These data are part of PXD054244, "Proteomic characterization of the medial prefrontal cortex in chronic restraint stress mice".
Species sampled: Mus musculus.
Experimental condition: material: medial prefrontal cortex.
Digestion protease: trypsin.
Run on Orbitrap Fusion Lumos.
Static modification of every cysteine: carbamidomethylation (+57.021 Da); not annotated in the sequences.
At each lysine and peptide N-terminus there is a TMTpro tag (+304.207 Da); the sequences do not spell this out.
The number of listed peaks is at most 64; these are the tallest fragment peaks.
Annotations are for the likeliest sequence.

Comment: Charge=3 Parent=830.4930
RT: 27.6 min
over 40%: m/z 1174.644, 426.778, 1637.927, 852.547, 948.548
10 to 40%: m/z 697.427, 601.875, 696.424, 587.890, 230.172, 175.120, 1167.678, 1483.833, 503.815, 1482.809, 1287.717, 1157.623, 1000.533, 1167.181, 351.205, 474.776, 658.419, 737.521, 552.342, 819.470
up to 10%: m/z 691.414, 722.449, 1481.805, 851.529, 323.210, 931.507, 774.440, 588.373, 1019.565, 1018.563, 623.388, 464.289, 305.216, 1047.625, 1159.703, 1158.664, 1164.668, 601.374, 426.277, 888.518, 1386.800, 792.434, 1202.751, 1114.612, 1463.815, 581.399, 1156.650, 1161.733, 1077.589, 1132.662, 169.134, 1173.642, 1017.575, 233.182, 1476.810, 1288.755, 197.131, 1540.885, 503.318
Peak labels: 175.120 [y_1], 722.449 [y_3], 948.548 [y_5], 474.776 [y_5 2+], 1077.589 [y_6], 1174.644 [y_7], 1287.717 [y_8], 1386.800 [y_9], 1540.885 [y_11], 1637.927 [y_12], 819.470 [y_12 2+], 737.521 [b_1], 852.547 [b_2], 426.778 [b_2 2+], 503.815 [b_4 2+], 552.342 [b_5 2+], 1202.751 [b_6], 601.875 [b_6 2+], 658.419 [b_7 2+], 1157.623 [y_7-NH3], 169.134 [internal PV-CO], 197.131 [internal PV], 351.205 [internal PGPV], 464.289 [internal PGPVI], 774.440 [internal PEKD], 1000.533 [internal PEPEKD], 305.216 [intact tag]
Putative IDs:
1. KDPGPVIPEPEKDR | confident, 99%
Mods: only the fixed ones
Chemical formula: C93[13C]21H188N22[15N]6O32
Calculated mass: 2488.4471 Da
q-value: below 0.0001
Protein match: Microtubule-associated protein 6 (Map6, Q7TSJ2)
Order not fixed by the main ion series: P10-E11, K12-D13